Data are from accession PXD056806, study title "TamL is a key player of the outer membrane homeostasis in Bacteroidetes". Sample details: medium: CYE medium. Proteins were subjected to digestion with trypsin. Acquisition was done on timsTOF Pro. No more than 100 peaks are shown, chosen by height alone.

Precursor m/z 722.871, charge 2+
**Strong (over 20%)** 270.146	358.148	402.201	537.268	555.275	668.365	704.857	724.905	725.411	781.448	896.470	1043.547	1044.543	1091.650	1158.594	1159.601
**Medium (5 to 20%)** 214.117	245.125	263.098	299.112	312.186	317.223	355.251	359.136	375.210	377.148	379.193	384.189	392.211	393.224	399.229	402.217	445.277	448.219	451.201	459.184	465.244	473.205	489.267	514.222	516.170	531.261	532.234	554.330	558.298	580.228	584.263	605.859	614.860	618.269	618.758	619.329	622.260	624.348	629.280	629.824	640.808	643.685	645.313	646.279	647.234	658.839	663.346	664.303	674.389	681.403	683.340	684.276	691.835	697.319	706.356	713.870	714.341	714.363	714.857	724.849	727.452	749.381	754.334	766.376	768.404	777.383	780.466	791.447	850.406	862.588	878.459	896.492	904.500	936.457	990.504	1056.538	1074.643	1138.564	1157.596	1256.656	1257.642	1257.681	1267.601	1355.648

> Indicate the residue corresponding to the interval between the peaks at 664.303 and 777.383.
The gap comes to 113.080. The residue that fits is leucine or isoleucine (L/I), residue mass 113.084.

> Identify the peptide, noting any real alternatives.
TSVNFDLIYTGSK
Probability: 99%

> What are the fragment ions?
  555.28 y5
  896.47 y8
  781.45 y7
  668.37 y6
  402.20 b4
  270.15 b3-H2O
  537.27 y5-H2O
  1043.55 y9
  1157.60 y10
  1256.66 y11
  714.36 precursor-NH3 2+
  531.26 b5-H2O
  392.21 y4
  663.35 y12-H2O 2+
  713.87 precursor-H2O 2+
  384.19 b4-H2O
  646.28 b6-H2O
  664.30 b6
  532.23 b5-NH3
  448.22 int. SVNF
  377.15 int. NFD
  878.46 y8-H2O
  777.38 b7

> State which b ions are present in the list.
b4, b6 and b7.

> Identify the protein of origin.
TonB-dependent receptor (BKM63_19530, A0A1J7BN65), residues 309 to 321; the same sequence is also encoded elsewhere (other genes: 1).

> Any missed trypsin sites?
No, none.

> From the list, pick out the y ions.
y4, y5, y6, y7, y8, y9, y10 and y11.